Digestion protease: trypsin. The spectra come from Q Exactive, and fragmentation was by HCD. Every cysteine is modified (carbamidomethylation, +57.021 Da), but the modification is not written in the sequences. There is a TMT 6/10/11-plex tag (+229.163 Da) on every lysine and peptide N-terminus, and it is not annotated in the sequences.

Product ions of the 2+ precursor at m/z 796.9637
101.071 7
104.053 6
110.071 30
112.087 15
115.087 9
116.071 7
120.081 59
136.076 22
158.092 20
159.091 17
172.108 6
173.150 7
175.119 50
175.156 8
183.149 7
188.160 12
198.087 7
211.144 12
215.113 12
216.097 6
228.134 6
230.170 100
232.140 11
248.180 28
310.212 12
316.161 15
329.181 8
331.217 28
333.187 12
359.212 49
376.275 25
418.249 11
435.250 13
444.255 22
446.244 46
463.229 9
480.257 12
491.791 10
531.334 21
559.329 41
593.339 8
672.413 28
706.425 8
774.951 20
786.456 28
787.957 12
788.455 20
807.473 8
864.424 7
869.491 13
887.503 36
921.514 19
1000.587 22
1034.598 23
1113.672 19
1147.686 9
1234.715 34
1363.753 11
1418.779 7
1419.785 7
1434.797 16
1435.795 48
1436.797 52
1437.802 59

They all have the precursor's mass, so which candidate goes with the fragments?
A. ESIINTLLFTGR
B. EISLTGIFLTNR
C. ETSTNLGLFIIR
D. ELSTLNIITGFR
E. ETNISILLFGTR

Answer: A
Matched b and y ions stand at 19 for A, 7 for B, 3 for C, 11 for D and 10 for E.

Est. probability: 0.99
Ion assignments: {"tag ion": 230.170, "imm F": 120.081, "y1": 175.119, "b1": 359.212, "b2": 446.244, "b3": 559.329, "b6": 887.503, "y11": 1234.715, "b4": 672.413, "a1": 331.217, "b5": 786.456, "y9": 1034.598, "b7": 1000.587, "a3": 531.334, "y1-NH3": 158.092, "prec-NH3++": 788.455, "y8": 921.514, "b8": 1113.672, "imm R-NH3": 112.087, "y3-NH3": 316.161, "b6-H2O": 869.491, "y3": 333.187, "prec-H2O++": 787.957, "y4": 480.257, "y2-NH3": 215.113, "y2": 232.140, "a2": 418.249, "y10": 1147.686, "y4-NH3": 463.229, "y7": 807.473, "int(INT)": 329.181, "y6": 706.425, "y5": 593.339, "int(NT-H2O)": 198.087, "int(IN)": 228.134, "int(NT)": 216.097}